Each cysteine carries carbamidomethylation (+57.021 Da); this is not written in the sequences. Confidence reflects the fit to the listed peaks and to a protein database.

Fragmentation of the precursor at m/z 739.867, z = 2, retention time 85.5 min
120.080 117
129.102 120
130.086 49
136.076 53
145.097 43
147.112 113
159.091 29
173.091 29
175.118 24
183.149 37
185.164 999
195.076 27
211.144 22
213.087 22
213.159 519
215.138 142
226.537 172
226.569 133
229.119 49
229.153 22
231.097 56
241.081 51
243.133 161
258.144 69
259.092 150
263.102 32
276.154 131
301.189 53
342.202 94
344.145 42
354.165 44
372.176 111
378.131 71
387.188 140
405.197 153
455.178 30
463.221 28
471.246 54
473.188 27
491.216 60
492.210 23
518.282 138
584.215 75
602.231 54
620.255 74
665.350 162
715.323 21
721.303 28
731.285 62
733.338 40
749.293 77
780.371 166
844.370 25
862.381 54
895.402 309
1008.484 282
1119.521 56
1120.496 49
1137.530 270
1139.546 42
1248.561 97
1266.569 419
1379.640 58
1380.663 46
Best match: VLEELDDFIEEK
Confidence: 99%
Modifications: none; Chemical formula: C66H103N13O25; Theoretical neutral mass: 1477.7188 Da; Backbone bonds with an ion: 11 of 11; Source protein: Indolepyruvate oxidoreductase subunit IorA (Ferpe_0303, H9UAA1); Taxon: Fervidobacterium pennivorans
Explained peaks:
- y(1), 147.112
- y(2), 276.154
- y(3), 405.197
- y(4), 518.282
- y(5), 665.350
- y(6), 780.371
- y(7), 895.402
- y(8), 1008.484
- y(9), 1137.530
- y(10), 1266.569
- y(11), 1379.640
- b(2), 213.159
- b(3), 342.202
- b(4), 471.246
- y(1)-H2O, 129.102
- y(1)-NH3, 130.086
- y(2)-H2O, 258.144
- y(3)-H2O, 387.188
- y(9)-H2O, 1119.521
- y(9)-NH3, 1120.496
- y(10)-H2O, 1248.561
- a(2), 185.164
- internal LE-CO, 215.138
- internal LD, 229.119
- internal EE-CO, 231.097
- internal EE-H2O, 241.081
- internal LE, 243.133
- internal EE, 259.092
- internal DF, 263.102
- internal LDD, 344.145
- internal LEE-H2O, 354.165
- internal LEE, 372.176
- internal DDF, 378.131
- internal ELDD, 473.188
- internal LDDF, 491.216
- imm. F, 120.080

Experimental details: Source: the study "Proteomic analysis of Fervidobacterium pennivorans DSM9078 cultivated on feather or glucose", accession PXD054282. This sample is of Fervidobacterium pennivorans DSM 9078 origin. Sample details: strain: DSM 9078; genome: CP003260. The proteins had been digested by trypsin. For these measurements the instrument was Orbitrap Exploris 480.